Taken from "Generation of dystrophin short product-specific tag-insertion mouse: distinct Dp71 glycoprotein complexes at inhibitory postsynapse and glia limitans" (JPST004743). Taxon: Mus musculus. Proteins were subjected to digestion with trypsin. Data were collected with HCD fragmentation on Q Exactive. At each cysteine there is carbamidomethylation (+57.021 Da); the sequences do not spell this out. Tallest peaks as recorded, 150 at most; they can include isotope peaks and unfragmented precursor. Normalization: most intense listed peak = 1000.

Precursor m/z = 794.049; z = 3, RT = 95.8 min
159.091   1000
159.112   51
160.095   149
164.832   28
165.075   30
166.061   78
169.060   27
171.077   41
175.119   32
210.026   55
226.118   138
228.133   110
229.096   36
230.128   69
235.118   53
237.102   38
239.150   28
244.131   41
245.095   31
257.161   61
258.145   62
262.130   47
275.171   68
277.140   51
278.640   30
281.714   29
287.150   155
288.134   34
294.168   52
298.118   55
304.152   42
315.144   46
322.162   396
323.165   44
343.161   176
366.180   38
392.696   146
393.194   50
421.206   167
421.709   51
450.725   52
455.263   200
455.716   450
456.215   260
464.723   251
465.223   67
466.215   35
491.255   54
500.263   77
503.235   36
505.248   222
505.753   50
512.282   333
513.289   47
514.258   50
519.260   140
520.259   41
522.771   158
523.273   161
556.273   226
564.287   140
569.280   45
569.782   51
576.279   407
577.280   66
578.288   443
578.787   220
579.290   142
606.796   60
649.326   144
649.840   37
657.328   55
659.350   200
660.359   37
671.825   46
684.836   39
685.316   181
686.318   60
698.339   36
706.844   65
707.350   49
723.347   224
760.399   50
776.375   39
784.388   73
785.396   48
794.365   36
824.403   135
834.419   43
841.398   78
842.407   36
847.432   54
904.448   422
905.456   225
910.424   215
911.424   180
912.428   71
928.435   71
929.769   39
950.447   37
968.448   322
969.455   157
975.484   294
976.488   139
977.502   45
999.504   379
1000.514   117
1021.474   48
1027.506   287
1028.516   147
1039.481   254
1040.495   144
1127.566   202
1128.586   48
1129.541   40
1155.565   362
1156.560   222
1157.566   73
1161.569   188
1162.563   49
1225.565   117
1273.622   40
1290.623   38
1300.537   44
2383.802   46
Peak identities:
* 275.171 = y2 +QK
* 519.260 = y4 +PM[Oxidation]
* 576.279 = y5 +G
* 723.347 = y6 +F
* 824.403 = y7 +T
* 968.448 = y9 +GS
* 1039.481 = y10 +A
* 1225.565 = y11 +W
* 166.061 = b1 +[Formyl]-H
* 322.162 = b2 +R
* 556.273 = b4 +PH
* 278.640 = b4++
* 685.316 = b5 +E
* 343.161 = b5++
* 784.388 = b6 +V
* 392.696 = b6++
* 841.398 = b7 +G
* 421.206 = b7++
* 928.435 = b8 +S
* 464.723 = b8++
* 1027.506 = b9 +V
* 514.258 = b9++
* 1155.565 = b10 +Q
* 578.288 = b10++
* 706.844 = b12++ +WA
* 257.161 = y2-H2O
* 258.145 = y2-NH3
* 455.263 = y4-CH4SO
* 512.282 = y5-CH4SO
* 659.350 = y6-CH4SO
* 760.399 = y7-CH4SO
* 847.432 = y8-CH4SO
* 904.448 = y9-CH4SO
* 950.447 = y9-H2O
* 975.484 = y10-CH4SO
* 1021.474 = y10-H2O
* 1161.569 = y11-CH4SO
* 304.152 = b2-H2O
* 910.424 = b8-H2O
* 455.716 = b8-H2O++
* 505.248 = b9-H2O++
* 569.280 = b10-H2O++
* 698.339 = b12-NH3++
* 294.168 = a2
* 999.504 = a9
* 1127.566 = a10
* 226.118 = VGS-H2O internal
* 228.133 = VQ internal
* 235.118 = PH internal
* 244.131 = VGS internal
* 245.095 = PM[Oxidation] internal
* 287.150 = QW-CO internal
* 315.144 = QW internal
* 366.180 = HEV internal
* 520.259 = RPHE internal
* 159.091 = immonium W
* 160.095 = immonium W iso1
* 323.165 = b2 iso1
* 393.194 = b6++ iso1
* 421.709 = b7++ iso1
* 456.215 = b8-H2O++ iso1
* 465.223 = b8++ iso1
* 505.753 = b9-H2O++ iso1
* 513.289 = y5-CH4SO iso1
* 569.782 = b10-H2O++ iso1
* 577.280 = y5 iso1
* 578.787 = b10++ iso1
* 579.290 = b10++ iso2
* 660.359 = y6-CH4SO iso1
* 686.318 = b5 iso1
* 707.350 = b12++ iso1
* 785.396 = b6 iso1
* 842.407 = b7 iso1
* 905.456 = y9-CH4SO iso1
* 911.424 = b8-H2O iso1
* 912.428 = b8-H2O iso2
* 969.455 = y9 iso1
* 976.488 = y10-CH4SO iso1
* 1000.514 = a9 iso1
* 1028.516 = b9 iso1
* 1156.560 = b10 iso1
* 1157.566 = b10 iso2
* 1162.563 = y11-CH4SO iso1
Peptide candidates:
* [Formyl]-HRPHEVGSVQWAGSTFGPM[Oxidation]QK (confidence 0.85)
* none of these (confidence 0.15)
Theoretical neutral mass: 2379.1178 Da
Explained intensity: 85%
Cleavages seen: 16 of 20
Observed mass: 2379.125 Da